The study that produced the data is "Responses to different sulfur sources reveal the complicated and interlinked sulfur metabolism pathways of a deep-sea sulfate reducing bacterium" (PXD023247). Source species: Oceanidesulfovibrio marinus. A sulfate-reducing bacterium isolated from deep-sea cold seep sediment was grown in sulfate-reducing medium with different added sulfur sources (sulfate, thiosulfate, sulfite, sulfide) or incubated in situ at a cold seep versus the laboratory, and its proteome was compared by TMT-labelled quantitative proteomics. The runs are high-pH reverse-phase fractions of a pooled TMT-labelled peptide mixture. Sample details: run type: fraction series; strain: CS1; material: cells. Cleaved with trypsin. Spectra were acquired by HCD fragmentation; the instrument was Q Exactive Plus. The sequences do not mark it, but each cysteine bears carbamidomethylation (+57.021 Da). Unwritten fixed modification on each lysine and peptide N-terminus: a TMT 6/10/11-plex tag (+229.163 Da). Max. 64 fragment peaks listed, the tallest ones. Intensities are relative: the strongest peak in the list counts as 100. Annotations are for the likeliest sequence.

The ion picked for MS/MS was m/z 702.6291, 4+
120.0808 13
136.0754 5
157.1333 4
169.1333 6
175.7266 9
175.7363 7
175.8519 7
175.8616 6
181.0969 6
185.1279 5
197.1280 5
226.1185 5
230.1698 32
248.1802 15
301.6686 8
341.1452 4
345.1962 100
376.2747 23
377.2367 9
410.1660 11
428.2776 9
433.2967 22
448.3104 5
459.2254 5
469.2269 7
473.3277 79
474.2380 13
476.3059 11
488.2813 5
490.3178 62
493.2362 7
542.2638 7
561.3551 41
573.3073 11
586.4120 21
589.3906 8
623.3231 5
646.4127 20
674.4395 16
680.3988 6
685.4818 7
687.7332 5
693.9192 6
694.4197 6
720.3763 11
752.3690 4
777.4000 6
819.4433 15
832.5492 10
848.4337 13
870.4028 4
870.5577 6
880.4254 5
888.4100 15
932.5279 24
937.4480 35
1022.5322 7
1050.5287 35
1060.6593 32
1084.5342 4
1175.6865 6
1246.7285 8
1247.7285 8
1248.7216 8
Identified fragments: 376.2747 = y1, 433.2967 = y2, 490.3178 = y3, 561.3551 = y4, 674.4395 = y5, 870.5577 = y7, 623.3231 = b3, 752.3690 = b4, 880.4254 = b5, 937.4480 = b6, 1050.5287 = b7, 1022.5322 = a7, 459.2254 = int PTIM[Oxidation], 136.0754 = imm. Y, 230.1698 = tag ion
Call: YTEEQGIPTIM[Oxidation]TVGGDPVIAGGK - 99%
Modifications: oxidation on M11
Mass error: +1.6 ppm
Neutral mass: 2806.487 Da
Residues the ladder does not order: Y1-E3, P8-D16, P17-V18